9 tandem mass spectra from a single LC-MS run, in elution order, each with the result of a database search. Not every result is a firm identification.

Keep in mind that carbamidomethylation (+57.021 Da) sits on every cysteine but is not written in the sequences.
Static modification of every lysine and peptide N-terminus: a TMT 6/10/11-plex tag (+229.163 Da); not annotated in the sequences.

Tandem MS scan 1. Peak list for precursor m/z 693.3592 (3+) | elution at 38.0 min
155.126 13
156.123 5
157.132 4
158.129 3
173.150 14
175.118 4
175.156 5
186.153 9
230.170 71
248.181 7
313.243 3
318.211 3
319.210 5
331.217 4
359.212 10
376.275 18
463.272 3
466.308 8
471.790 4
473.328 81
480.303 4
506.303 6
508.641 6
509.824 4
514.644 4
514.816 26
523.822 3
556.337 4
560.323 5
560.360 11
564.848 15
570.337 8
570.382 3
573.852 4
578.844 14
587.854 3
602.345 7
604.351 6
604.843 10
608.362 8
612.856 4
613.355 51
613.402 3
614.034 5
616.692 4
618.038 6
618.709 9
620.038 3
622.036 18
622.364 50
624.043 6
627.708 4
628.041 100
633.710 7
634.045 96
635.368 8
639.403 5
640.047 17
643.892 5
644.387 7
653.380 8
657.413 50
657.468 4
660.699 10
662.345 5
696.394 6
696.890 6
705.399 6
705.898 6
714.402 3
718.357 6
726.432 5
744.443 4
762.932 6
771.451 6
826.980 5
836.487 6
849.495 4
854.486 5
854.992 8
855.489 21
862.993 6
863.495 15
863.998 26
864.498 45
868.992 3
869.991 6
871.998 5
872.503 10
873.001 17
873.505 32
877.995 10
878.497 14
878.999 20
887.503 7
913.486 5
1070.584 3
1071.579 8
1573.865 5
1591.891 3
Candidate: ESRKS(ph)QS(ph)PSPK (confidence 98%)
Modifications: phosphorylation on S5 and phosphorylation on S7
Calculated monoisotopic mass: 2077.0579 Da
Mass error: -1.0 ppm
Organism: Homo sapiens
Assigned peaks:
  230.170 cleaved tag
  331.217 a1
  359.212 b1
  376.275 y1
  471.790 b4-NH3²⁺
  473.328 y2
  480.303 b4²⁺
  514.816 b5-H3PO4²⁺
  560.360 y3
  578.844 b6-H3PO4²⁺
  602.345 b3
  639.403 y4-H2O
  657.413 y4
  660.699 parent-H3PO4³⁺
  662.345 b7-H3PO4²⁺
  726.432 y5-H3PO4
  854.486 y6-H3PO4

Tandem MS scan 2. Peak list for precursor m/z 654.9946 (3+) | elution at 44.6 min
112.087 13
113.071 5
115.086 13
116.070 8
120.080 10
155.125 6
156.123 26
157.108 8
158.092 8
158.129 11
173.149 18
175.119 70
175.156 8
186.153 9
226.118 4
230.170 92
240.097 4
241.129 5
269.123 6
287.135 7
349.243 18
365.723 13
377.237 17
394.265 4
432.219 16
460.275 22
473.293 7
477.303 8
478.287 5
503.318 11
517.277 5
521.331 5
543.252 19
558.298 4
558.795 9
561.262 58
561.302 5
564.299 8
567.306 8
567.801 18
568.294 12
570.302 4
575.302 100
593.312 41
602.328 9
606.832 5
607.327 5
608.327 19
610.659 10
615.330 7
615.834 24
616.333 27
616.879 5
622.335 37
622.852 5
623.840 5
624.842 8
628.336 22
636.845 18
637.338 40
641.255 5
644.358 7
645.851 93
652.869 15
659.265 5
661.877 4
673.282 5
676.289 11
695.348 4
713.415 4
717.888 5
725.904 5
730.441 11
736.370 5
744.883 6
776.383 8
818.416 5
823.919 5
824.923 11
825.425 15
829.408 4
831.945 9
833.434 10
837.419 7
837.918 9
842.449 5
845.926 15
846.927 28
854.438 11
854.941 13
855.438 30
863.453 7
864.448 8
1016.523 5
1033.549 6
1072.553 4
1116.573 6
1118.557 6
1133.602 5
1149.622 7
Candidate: FTDT(ph)RKDEQER (confidence 75%); FT(ph)DTRKDEQER (confidence 25%)
Organism: Homo sapiens
Assigned peaks for the leading candidate:
  112.087 immonium R-NH3
  120.080 immonium F
  157.108 y1-H2O
  158.092 y1-NH3
  175.119 y1
  230.170 cleaved tag
  287.135 y2-NH3
  349.243 a1
  377.237 b1
  432.219 y3
  460.275 b2-H2O
  478.287 b2
  517.277 y6²⁺
  543.252 y4-H2O
  561.262 y4
  575.302 b3-H2O
  593.312 b3
  622.335 parent-H3PO4³⁺
  636.845 y8-H3PO4²⁺
  652.869 b7-H3PO4²⁺
  659.265 y5-NH3
  676.289 y5
  744.883 y10-H3PO4²⁺
  1016.523 y6-NH3
  1033.549 y6

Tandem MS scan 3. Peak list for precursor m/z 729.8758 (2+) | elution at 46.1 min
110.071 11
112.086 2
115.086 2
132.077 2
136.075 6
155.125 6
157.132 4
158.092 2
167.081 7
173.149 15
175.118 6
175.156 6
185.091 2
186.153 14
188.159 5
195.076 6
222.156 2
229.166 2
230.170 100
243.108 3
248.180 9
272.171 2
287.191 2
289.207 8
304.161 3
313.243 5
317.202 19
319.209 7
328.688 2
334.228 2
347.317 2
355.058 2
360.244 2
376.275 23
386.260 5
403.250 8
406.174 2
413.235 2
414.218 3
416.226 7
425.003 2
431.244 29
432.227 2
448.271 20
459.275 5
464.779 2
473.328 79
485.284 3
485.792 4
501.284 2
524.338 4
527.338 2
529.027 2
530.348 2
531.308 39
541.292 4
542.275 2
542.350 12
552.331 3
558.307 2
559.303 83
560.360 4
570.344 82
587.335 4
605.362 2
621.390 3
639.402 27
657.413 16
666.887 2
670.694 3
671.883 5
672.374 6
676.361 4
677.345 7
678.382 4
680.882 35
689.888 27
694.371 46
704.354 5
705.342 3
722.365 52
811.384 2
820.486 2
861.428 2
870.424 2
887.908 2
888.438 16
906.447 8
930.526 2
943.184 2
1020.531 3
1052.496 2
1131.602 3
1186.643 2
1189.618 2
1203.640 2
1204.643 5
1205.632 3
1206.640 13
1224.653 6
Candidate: SNQYPS(ph)PK (confidence 99%)
Modifications: phosphorylation on S6
Calculated monoisotopic mass: 1457.7321 Da
Mass error: +3.4 ppm
Organism: Homo sapiens
Assigned peaks:
  136.075 immonium Y
  230.170 cleaved tag
  243.108 internal-NQ
  289.207 a1
  317.202 b1
  376.275 y1
  403.250 a2
  406.174 internal-NQY
  413.235 b2-H2O
  414.218 b2-NH3
  431.244 b2
  473.328 y2
  531.308 a3
  541.292 b3-H2O
  542.275 b3-NH3
  542.350 y3-H3PO4
  559.303 b3
  639.402 y4-H3PO4
  680.882 parent-H3PO4²⁺
  694.371 a4
  704.354 b4-H2O
  705.342 b4-NH3
  722.365 b4
  888.438 b6-H3PO4
  930.526 y6-H3PO4

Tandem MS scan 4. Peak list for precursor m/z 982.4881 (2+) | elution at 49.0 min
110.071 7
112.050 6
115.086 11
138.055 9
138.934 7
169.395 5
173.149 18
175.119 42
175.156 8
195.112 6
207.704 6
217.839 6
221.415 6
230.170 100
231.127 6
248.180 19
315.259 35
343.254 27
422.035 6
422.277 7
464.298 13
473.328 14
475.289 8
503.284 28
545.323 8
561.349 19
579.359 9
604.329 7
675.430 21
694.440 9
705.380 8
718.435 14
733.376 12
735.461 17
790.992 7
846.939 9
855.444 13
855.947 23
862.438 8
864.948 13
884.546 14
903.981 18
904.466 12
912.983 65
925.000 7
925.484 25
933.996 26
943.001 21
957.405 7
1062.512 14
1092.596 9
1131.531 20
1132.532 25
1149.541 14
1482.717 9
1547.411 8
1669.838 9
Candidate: ICTEQSNS(ph)PPPIRR (confidence 98%)
Modifications: phosphorylation on S8
Calculated monoisotopic mass: 1962.9550 Da
Mass error: +3.4 ppm
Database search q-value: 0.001
Organism: Homo sapiens
Assigned peaks:
  175.119 y1
  230.170 cleaved tag
  315.259 a1
  343.254 b1
  464.298 internal-PPIR
  475.289 a2
  503.284 b2
  561.349 internal-PPPIR
  604.329 b3
  705.380 a4
  718.435 y6-NH3
  733.376 b4
  735.461 y6
  1062.512 b7
  1131.531 b8-H3PO4
  1132.532 b8-H3PO4 iso1

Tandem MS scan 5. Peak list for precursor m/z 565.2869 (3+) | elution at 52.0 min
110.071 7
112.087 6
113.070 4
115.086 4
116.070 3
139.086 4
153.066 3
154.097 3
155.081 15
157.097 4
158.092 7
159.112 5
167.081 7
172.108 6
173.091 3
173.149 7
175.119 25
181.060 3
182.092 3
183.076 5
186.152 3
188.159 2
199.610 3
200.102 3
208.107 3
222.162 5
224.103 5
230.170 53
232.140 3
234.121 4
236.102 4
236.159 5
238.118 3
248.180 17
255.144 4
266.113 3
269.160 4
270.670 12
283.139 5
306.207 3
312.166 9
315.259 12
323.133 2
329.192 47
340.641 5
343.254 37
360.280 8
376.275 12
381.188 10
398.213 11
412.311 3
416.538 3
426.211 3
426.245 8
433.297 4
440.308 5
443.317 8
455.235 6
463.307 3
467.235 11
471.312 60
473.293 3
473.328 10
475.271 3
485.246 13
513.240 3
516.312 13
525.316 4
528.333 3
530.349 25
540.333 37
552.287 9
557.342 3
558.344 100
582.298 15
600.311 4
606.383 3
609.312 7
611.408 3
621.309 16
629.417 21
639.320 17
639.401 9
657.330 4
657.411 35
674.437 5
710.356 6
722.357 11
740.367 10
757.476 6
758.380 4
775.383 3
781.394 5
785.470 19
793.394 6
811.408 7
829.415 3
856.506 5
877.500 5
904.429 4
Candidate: LQSVQATGPSS(ph)PGR (confidence 95%)
Modifications: phosphorylation on S11
Calculated monoisotopic mass: 1692.8399 Da
Mass error: -0.6 ppm
Organism: Homo sapiens
Assigned peaks:
  112.087 immonium R-NH3
  155.081 internal-GP
  158.092 y1-NH3
  172.108 internal-QA-CO
  173.091 internal-AT
  175.119 y1
  199.610 y4-H3PO4²⁺
  200.102 internal-QA
  230.170 cleaved tag
  232.140 y2
  312.166 y3-NH3
  315.259 a1
  329.192 y3
  340.641 y6²⁺
  343.254 b1
  398.213 y4-H3PO4
  443.317 a2
  471.312 b2
  485.246 y5-H3PO4
  530.349 a3
  540.333 b3-H2O
  558.344 b3
  582.298 y6-H3PO4
  629.417 a4
  639.320 y7-H3PO4
  639.401 b4-H2O
  657.411 b4
  740.367 y8-H3PO4
  757.476 a5
  785.470 b5
  811.408 y9-H3PO4
  856.506 b6

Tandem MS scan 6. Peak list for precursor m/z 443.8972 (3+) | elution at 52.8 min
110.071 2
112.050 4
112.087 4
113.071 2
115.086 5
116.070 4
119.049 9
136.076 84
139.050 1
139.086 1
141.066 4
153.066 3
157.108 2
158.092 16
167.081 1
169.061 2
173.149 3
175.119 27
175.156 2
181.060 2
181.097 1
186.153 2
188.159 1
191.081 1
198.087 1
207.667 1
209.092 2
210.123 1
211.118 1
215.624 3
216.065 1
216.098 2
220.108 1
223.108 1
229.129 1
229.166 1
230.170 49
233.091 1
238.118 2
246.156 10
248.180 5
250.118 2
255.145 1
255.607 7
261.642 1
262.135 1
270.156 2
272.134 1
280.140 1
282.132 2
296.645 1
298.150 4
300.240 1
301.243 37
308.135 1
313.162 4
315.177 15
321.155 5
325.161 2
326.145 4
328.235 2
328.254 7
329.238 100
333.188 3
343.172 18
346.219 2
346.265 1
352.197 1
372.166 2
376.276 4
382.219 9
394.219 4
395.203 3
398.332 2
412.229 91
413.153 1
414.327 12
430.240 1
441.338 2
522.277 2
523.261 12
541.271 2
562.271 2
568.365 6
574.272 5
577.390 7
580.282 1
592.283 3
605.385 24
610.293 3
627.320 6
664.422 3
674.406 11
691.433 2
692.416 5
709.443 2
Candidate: VIYSQPS(ph)AR (confidence 70%); VIYS(ph)QPSAR (confidence 30%)
Organism: Homo sapiens
Assigned peaks for the leading candidate:
  112.087 immonium R-NH3
  136.076 immonium Y
  157.108 y1-H2O
  158.092 y1-NH3
  175.119 y1
  198.087 internal-SQ-H2O
  216.098 internal-SQ
  229.129 y2-NH3
  230.170 cleaved tag
  246.156 y2
  255.607 y4²⁺
  301.243 a1
  315.177 y3-H3PO4
  329.238 b1
  412.229 y4-H3PO4
  413.153 y3
  414.327 a2
  577.390 a3
  605.385 b3
  627.320 y6-H3PO4
  664.422 a4
  674.406 b4-H2O
  692.416 b4

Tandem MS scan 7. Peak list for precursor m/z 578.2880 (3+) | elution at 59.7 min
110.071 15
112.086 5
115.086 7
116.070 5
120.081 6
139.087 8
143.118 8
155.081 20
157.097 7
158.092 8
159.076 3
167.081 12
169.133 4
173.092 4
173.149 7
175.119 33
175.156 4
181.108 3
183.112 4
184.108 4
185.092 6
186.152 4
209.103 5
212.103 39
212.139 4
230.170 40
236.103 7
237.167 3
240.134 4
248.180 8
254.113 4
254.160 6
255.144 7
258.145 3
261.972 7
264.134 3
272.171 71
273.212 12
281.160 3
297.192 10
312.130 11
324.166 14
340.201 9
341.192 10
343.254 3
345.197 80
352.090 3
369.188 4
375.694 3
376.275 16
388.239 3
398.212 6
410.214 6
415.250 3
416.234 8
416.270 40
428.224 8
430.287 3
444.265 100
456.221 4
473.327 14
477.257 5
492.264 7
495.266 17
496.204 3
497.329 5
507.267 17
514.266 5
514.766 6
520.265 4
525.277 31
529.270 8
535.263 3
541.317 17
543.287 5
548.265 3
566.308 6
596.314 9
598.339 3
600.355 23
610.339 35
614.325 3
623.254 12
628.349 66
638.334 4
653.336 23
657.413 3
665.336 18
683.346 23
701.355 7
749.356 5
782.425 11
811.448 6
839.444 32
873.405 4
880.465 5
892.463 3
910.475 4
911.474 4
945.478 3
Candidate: DVPSPGGLSAPSS(ph)PR (confidence 98%)
Modifications: phosphorylation on S13
Calculated monoisotopic mass: 1731.8396 Da
Mass error: +1.5 ppm
Organism: Homo sapiens
Assigned peaks:
  112.086 immonium R-NH3
  155.081 internal-PG
  157.097 internal-PS-CO
  158.092 y1-NH3
  159.076 internal-SA
  167.081 internal-PS-H2O
  175.119 y1
  185.092 internal-PS
  212.103 internal-PGG
  230.170 cleaved tag
  240.134 internal-GLS-H2O
  254.160 y2-H2O
  255.144 y2-NH3
  258.145 internal-GLS
  272.171 y2
  312.130 y5²⁺
  341.192 y3-H3PO4
  345.197 b1
  352.090 internal-PSS(ph)
  416.270 a2
  428.224 y4-H3PO4
  444.265 b2
  525.277 y5-H3PO4
  541.317 b3
  596.314 y6-H3PO4
  600.355 a4
  610.339 b4-H2O
  623.254 y5
  628.349 b4
  683.346 y7-H3PO4
  782.425 b6
  811.448 a7
  839.444 b7
  910.475 y10-H3PO4
  911.474 y10-H3PO4 iso1

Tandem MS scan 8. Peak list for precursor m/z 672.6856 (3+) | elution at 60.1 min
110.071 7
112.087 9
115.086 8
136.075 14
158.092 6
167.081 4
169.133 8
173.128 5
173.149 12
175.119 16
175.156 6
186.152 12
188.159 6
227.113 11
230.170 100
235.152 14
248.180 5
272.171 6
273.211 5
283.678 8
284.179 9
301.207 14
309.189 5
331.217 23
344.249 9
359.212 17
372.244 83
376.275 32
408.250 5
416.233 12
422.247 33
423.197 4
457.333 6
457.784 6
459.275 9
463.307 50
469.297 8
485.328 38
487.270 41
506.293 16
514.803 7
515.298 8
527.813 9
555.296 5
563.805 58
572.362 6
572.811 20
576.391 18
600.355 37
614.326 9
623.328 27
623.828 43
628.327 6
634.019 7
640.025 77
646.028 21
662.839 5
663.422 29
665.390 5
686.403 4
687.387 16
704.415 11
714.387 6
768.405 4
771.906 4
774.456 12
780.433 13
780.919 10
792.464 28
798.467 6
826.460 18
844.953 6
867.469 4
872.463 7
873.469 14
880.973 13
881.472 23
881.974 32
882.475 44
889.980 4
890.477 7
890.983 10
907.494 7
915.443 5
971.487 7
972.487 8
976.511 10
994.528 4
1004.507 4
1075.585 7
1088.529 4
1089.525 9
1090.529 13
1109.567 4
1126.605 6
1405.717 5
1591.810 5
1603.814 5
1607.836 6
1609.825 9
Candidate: EGALSRVS(ph)DESLSK (confidence 99%)
Modifications: phosphorylation on S8
Calculated monoisotopic mass: 2015.0342 Da
Mass error: +0.4 ppm
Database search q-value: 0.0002
Organism: Homo sapiens
Assigned peaks:
  112.087 immonium R-NH3
  230.170 cleaved tag
  331.217 a1
  359.212 b1
  376.275 y1
  416.233 b2
  422.247 b6²⁺
  459.275 a3
  463.307 y2
  487.270 b3
  506.293 b8-H3PO4²⁺
  563.805 b9-H3PO4²⁺
  572.362 a4
  576.391 y3
  600.355 b4
  628.327 b10-H3PO4²⁺
  640.025 parent-H3PO4³⁺
  663.422 y4
  687.387 b5
  771.906 b13-H3PO4²⁺
  774.456 y5-H2O
  780.433 y13-H3PO4²⁺
  792.464 y5
  826.460 b6-NH3
  907.494 y6
  976.511 y7-H3PO4
  1075.585 y8-H3PO4
  1126.605 b9-H3PO4

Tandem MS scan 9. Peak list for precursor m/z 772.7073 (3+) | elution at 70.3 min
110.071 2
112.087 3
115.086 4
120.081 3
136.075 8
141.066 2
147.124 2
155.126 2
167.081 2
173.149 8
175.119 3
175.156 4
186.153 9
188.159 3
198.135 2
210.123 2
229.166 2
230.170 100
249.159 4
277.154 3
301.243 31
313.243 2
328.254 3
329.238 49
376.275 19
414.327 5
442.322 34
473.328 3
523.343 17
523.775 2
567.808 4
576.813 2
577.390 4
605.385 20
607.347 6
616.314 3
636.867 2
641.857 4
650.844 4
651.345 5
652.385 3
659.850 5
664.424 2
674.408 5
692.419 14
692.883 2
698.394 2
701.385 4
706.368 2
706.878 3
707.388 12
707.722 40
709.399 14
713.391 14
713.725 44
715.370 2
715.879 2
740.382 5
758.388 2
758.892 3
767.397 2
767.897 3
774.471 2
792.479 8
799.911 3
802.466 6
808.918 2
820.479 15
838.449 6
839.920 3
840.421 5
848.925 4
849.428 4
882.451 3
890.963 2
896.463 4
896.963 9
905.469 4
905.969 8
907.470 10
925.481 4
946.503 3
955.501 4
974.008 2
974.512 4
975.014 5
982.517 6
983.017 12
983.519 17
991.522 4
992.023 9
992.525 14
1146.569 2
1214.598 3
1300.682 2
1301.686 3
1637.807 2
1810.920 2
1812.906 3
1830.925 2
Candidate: VIYSQPS(ph)ARS(ph)EGEFK (confidence 95%)
Modifications: phosphorylation on S7 and phosphorylation on S10
Calculated monoisotopic mass: 2315.1006 Da
Mass error: -0.2 ppm
Organism: Homo sapiens
Assigned peaks:
  112.087 immonium R-NH3
  120.081 immonium F
  136.075 immonium Y
  230.170 cleaved tag
  301.243 a1
  329.238 b1
  376.275 y1
  414.327 a2
  442.322 b2
  523.343 y2
  567.808 y8-H3PO4²⁺
  577.390 a3
  605.385 b3
  607.347 b9-H3PO4²⁺
  652.385 y3
  664.424 a4
  674.408 b4-H2O
  692.419 b4
  792.479 a5
  802.466 b5-H2O
  820.479 b5
  838.449 y5
  907.470 y6-H3PO4

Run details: The sample was obtained from Homo sapiens. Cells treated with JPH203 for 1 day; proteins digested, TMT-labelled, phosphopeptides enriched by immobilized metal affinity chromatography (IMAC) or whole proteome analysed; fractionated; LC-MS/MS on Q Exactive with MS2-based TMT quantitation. The protease here was trypsin. Mass spectrometer: Q Exactive.